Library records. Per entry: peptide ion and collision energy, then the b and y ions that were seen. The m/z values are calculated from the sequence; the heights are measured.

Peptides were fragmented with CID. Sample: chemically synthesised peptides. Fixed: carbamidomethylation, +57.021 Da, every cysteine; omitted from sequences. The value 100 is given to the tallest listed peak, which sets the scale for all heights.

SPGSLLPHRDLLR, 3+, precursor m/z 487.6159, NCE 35
175.119 2 y1+
185.092 6 b2+
201.147 2 y3++
242.114 4 b3+
288.203 2 y2+
329.146 4 b4+
336.711 1 y5++
395.216 1 b8++
401.287 4 y3+
405.241 2 y6++
442.230 5 b5+
453.767 26 y7++
473.267 4 b9++
510.309 17 y8++
516.314 1 y4+
530.780 1 b10++
555.314 3 b6+
566.851 24 y9++
587.322 2 b11++
610.367 27 y10++
638.878 100 y11++
643.864 2 b12++
652.366 1 b7+
672.415 1 y5+
687.404 5 y12++
789.425 3 b8+
809.474 2 y6+
906.527 1 y7+

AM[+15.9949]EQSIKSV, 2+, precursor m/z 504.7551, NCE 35
205.118 56 y2+
219.080 23 b2+
223.652 1 y4++
267.168 1 y5++
333.213 100 y3+
348.122 11 b3+
395.719 2 y7++
402.700 9 b7++
446.216 93 b8++
446.297 93 y4+
469.237 14 y8++
476.181 20 b4+
533.329 33 y5+
563.213 10 b5+
661.388 18 y6+
676.297 95 b6+
790.430 73 y7+
804.392 61 b7+
891.424 14 b8+
937.466 1 y8+

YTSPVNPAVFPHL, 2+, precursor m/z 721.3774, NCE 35
265.118 3 b2+
269.161 29 y2+
342.197 4 y6++
352.150 2 b3+
366.214 14 y3+
390.724 2 y7++
447.745 4 y8++
449.203 3 b4+
497.279 29 y9++
513.282 71 y4+
545.806 62 y10++
548.271 6 b5+
589.322 100 y11++
612.350 10 y5+
655.830 76 b12++
662.314 21 b6+
683.388 10 y6+
759.367 3 b7+
780.440 69 y7+
830.404 4 b8+
894.483 37 y8+
929.473 48 b9+
993.552 5 y9+
1076.541 7 b10+
1090.604 28 y10+
1173.594 1 b11+
1177.636 14 y11+
1278.684 1 y12+
1310.653 1 b12+

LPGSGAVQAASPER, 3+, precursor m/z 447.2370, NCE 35
175.119 16 y1+
201.111 7 y3++
211.144 3 b2+
244.627 5 y4++
268.166 2 b3+
280.145 2 y5++
304.162 3 y2+
315.664 7 y6++
355.198 2 b4+
379.693 13 y7++
401.214 24 y3+
412.219 39 b5+
429.227 100 y8++
483.256 10 b6+
488.246 41 y4+
493.257 3 y10++
565.283 5 y12++
582.325 10 b7+
630.321 21 y6+
710.383 6 b8+
758.379 1 y7+
781.420 4 b9+
852.457 2 b10+
939.489 1 b11+
1072.538 1 y11+

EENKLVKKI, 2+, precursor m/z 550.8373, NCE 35
244.184 1 y4++
259.092 2 b2+
260.197 22 y2+
357.195 1 b6++
364.773 1 y6++
373.135 1 b3+
388.292 16 y3+
421.243 3 b7++
421.795 30 y7++
485.290 100 b8++
486.316 9 y8++
487.360 9 y4+
501.230 4 b4+
600.444 10 y5+
614.314 4 b5+
713.383 15 b6+
728.539 2 y6+
841.478 14 b7+
842.582 11 y7+
969.573 2 b8+
971.625 1 y8+

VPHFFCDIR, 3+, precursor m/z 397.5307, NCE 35
144.605 1 y2++
175.119 2 y1+
197.128 1 b2+
202.119 1 y3++
241.132 1 b4++
282.134 2 y4++
288.203 11 y2+
314.666 1 b5++
334.187 2 b3+
355.668 3 y5++
403.230 6 y3+
429.202 2 y6++
452.195 6 b7++
481.256 3 b4+
497.732 4 y7++
508.737 1 b8++
546.258 100 y8++
563.261 7 y4+
628.324 2 b5+
710.329 1 y5+
788.355 1 b6+
857.397 1 y6+
903.382 1 b7+

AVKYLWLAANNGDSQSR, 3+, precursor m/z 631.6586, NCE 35
195.608 1 y3++
231.639 1 b4++
239.124 1 y4++
262.151 19 y2+
288.181 1 b5++
296.638 1 y5++
299.208 7 b3+
325.149 1 y6++
381.221 3 b6++
382.170 10 y7++
390.210 12 y3+
437.763 23 b7++
462.271 6 b4+
474.710 65 y9++
477.242 39 y4+
508.800 56 b9++
510.229 71 y10++
565.821 15 b10++
566.771 100 y11++
575.355 60 b5+
592.269 35 y5+
622.843 31 b11++
649.290 96 y6+
651.354 44 b12++
659.810 77 y12++
708.867 27 b13++
716.352 6 y13++
752.383 9 b14++
761.434 57 b6+
763.333 60 y7+
797.884 15 y14++
816.412 19 b15++
861.932 26 y15++
874.519 63 b7+
877.376 69 y8+
911.466 1 y16++
945.556 48 b8+
948.413 31 y9+
1016.593 26 b9+
1019.450 21 y10+
1130.636 6 b10+
1132.534 3 y11+
1244.679 1 b11+
1301.700 1 b12+
1318.613 1 y12+
1503.759 1 b14+

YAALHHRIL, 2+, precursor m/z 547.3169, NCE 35
235.108 18 b2+
245.186 2 y2+
269.677 2 y4++
306.145 27 b3+
338.206 19 y5++
347.177 1 b6++
394.748 12 y6++
401.287 23 y3+
419.229 4 b4+
425.228 44 b7++
430.267 31 y7++
465.785 15 y8++
481.770 46 b8++
538.346 100 y4+
556.288 15 b5+
675.405 59 y5+
693.347 12 b6+
788.489 9 y6+
849.448 4 b7+
859.526 9 y7+
930.563 1 y8+
962.532 1 b8+

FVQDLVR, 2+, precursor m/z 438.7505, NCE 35
175.119 5 y1+
247.144 31 b2+
251.653 1 y4++
274.187 5 y2+
315.682 9 y5++
365.216 2 y6++
375.203 9 b3+
387.271 4 y3+
490.230 2 b4+
502.298 22 y4+
603.314 2 b5+
630.357 100 y5+
702.382 4 b6+
729.425 4 y6+

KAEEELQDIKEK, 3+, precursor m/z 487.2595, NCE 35
147.113 2 y1+
200.139 2 b2+
202.629 1 y3++
229.616 1 b4++
259.171 18 y4++
276.155 6 y2+
294.137 1 b5++
316.684 5 y5++
329.182 3 b3+
350.679 2 b6++
380.714 9 y6++
404.250 11 y3+
414.709 2 b7++
437.256 29 y7++
458.225 4 b4+
472.222 2 b8++
501.777 4 y8++
517.334 12 y4+
566.298 7 y9++
587.267 36 b5+
592.812 1 b10++
630.820 20 y10++
632.361 49 y5+
657.333 20 b11++
666.338 100 y11++
700.351 23 b6+
760.420 16 y6+
828.410 3 b7+
873.504 1 y7+
943.437 9 b8+
1002.547 1 y8+
1056.521 4 b9+
1131.589 1 y9+
1184.616 1 b10+